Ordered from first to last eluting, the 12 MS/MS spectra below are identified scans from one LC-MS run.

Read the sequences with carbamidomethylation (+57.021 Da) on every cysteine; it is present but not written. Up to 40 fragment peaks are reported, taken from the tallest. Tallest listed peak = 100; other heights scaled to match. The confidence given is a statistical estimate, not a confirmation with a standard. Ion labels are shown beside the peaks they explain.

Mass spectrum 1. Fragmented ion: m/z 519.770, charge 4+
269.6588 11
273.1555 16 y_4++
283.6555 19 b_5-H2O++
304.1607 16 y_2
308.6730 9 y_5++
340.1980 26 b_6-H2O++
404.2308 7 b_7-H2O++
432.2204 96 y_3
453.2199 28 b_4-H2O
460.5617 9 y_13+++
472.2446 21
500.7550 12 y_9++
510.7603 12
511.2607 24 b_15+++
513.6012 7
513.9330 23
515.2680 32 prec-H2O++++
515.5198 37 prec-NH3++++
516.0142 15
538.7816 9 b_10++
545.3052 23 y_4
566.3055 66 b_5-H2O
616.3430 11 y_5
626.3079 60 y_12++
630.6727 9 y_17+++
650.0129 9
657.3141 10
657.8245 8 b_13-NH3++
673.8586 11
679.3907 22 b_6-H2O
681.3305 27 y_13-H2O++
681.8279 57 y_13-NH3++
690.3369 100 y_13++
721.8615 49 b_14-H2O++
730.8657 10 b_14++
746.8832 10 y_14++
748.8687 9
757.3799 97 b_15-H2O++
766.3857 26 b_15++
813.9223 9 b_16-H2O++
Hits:
1. EGQRLLQGGHPASEAIQER, 0.99

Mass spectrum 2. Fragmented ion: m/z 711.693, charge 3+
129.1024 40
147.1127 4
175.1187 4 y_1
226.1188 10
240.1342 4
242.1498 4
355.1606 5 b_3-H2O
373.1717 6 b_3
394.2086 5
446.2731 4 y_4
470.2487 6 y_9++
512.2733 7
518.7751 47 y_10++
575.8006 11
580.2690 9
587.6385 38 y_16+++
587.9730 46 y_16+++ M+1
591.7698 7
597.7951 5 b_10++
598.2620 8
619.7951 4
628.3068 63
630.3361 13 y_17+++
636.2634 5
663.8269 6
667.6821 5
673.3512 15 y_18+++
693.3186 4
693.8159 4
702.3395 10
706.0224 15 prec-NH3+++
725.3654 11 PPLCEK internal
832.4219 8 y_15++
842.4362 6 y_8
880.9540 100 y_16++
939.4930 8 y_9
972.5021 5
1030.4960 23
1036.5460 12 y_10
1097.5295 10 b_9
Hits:
1. DEKPPLCEKPPPSPDITGR, 0.90

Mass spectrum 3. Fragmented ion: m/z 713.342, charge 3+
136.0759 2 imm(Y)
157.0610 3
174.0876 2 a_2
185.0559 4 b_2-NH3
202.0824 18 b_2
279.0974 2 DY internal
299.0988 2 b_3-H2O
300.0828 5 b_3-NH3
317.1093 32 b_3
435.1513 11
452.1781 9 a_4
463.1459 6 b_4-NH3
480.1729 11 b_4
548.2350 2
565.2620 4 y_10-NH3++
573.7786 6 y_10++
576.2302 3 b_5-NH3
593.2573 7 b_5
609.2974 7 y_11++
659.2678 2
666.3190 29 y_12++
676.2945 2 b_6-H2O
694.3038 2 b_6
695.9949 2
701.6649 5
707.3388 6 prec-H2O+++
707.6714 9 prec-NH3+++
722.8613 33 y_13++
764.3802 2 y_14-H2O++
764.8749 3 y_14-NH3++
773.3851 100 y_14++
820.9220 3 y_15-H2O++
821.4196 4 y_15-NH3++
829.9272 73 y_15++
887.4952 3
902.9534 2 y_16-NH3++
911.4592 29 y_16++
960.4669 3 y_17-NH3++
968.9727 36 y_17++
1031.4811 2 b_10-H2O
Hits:
1. SNDYLTLNAGSQQERDQAK, 0.90

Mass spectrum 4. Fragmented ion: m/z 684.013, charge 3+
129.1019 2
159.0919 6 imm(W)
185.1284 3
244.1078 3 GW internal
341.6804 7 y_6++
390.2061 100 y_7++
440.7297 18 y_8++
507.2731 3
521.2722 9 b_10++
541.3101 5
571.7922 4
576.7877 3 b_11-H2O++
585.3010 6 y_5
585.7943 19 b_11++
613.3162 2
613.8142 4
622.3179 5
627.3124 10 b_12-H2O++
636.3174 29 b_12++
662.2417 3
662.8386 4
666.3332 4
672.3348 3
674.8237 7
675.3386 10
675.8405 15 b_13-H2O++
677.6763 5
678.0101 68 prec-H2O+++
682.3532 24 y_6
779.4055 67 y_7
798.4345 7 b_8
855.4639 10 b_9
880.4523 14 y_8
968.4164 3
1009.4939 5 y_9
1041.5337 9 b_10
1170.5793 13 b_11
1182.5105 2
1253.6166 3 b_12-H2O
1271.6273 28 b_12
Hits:
1. KGSPVSEIGWETPPPESPR, 0.90

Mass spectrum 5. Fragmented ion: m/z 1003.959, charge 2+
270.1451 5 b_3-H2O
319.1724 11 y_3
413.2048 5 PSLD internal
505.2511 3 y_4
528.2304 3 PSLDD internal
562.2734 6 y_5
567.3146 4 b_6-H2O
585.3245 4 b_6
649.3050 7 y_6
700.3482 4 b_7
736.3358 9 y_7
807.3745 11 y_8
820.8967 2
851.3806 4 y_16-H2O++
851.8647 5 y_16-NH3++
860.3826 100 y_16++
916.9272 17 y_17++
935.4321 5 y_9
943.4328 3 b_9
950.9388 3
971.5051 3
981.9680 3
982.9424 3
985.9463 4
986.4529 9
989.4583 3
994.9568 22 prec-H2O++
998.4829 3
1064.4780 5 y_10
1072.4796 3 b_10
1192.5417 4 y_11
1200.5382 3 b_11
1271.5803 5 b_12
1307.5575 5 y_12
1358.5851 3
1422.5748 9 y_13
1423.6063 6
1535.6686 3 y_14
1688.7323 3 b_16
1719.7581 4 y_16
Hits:
1. SSLPSLDDQEQASSGWGSR, 0.99

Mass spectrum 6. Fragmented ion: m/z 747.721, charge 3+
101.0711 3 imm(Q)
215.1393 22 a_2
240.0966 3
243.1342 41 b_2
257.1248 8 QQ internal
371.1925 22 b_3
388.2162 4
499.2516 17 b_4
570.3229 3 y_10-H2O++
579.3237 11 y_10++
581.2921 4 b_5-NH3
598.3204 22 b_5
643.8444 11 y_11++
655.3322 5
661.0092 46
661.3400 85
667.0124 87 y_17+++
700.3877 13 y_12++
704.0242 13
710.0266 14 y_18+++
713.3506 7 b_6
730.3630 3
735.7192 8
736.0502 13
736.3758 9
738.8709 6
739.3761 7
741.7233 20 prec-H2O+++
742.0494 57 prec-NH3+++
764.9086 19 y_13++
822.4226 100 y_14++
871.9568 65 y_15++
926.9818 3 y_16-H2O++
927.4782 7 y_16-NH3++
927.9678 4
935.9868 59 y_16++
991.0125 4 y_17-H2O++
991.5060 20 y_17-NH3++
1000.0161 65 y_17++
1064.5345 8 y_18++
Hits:
1. LEQQVDELEGALEQERKAR, 0.99

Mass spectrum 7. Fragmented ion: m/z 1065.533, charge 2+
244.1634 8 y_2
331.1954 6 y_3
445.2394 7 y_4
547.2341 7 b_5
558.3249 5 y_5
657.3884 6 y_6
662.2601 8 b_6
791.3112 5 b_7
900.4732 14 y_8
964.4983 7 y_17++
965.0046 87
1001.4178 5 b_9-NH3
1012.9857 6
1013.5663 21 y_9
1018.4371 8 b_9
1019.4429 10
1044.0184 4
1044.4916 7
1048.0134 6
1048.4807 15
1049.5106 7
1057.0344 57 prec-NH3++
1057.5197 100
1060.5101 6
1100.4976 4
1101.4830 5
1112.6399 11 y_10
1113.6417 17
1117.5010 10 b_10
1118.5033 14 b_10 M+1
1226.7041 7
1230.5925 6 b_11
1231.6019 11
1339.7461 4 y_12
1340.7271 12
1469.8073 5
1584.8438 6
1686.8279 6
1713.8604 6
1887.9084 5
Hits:
1. SDSKEDENLVINEVINSPK, 0.99

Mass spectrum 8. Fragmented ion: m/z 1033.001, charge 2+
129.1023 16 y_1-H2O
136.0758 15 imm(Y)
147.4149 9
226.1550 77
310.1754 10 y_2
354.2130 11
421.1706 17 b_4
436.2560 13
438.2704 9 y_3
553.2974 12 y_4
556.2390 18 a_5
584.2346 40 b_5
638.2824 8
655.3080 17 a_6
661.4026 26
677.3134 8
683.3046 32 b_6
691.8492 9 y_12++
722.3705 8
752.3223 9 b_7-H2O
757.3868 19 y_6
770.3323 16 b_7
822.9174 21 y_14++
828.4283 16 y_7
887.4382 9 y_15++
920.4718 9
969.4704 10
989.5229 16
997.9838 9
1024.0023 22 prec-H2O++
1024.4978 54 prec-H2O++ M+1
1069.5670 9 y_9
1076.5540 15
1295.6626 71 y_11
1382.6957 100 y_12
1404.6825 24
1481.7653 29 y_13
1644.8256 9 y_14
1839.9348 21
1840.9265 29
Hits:
1. AGYEYVSPEQLAGFDKYK, 0.99

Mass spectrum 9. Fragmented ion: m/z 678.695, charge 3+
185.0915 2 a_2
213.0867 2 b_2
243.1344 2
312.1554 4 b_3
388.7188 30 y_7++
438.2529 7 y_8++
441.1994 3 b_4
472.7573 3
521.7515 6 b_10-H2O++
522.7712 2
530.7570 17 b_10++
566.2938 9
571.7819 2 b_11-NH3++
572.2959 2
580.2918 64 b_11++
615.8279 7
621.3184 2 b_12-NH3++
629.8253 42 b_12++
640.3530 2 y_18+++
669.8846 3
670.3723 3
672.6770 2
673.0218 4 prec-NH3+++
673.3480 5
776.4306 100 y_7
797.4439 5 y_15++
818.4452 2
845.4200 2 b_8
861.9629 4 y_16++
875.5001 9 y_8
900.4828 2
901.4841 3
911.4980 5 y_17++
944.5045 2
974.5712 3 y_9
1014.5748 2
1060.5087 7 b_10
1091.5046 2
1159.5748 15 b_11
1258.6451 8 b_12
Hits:
1. DPVEPHGISQVVPVFQSAK, 0.90

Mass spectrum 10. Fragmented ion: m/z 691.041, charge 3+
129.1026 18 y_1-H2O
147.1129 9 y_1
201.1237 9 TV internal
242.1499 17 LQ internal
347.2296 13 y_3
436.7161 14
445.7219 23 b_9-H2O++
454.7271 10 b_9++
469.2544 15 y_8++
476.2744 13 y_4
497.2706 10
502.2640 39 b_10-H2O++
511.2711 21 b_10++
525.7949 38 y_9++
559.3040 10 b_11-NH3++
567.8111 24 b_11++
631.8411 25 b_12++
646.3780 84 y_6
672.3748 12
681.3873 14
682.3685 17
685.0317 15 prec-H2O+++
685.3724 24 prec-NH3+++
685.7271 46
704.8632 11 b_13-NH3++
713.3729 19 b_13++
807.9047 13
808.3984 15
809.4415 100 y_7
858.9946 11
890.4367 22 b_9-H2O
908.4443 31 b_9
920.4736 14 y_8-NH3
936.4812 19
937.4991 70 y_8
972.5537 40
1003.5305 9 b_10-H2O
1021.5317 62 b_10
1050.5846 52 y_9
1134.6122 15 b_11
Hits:
1. GFSKTVNSSILQYGLESLK, 0.90

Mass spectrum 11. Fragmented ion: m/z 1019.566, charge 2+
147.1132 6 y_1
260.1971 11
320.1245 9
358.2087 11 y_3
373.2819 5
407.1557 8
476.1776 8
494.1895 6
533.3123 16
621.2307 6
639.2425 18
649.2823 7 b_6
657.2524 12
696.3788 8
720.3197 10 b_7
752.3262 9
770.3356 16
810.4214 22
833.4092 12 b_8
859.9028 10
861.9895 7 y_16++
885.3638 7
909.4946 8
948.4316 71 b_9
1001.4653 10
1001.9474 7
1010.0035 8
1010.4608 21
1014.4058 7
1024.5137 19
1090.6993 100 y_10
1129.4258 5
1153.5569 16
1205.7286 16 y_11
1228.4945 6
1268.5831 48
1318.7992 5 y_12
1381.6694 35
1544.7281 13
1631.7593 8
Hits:
1. LSDFADALDPPLLIAKPNK, 0.90

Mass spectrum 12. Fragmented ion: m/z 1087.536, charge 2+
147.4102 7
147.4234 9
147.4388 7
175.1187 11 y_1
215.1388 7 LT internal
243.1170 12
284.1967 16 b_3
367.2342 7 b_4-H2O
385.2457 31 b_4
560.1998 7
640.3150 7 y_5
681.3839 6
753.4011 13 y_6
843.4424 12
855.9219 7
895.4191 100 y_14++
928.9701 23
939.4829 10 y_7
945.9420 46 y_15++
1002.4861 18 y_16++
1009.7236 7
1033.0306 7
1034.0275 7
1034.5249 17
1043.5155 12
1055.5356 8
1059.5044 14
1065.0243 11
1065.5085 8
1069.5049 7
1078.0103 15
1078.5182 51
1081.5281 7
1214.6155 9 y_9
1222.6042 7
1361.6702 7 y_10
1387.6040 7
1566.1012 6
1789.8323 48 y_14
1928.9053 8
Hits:
1. GILTPSDEFQFWIEQAHR, 0.99

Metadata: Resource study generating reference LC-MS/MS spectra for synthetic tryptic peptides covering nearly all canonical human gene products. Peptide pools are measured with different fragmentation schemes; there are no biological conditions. How were the ions fragmented? By HCD. Material: synthetic peptides.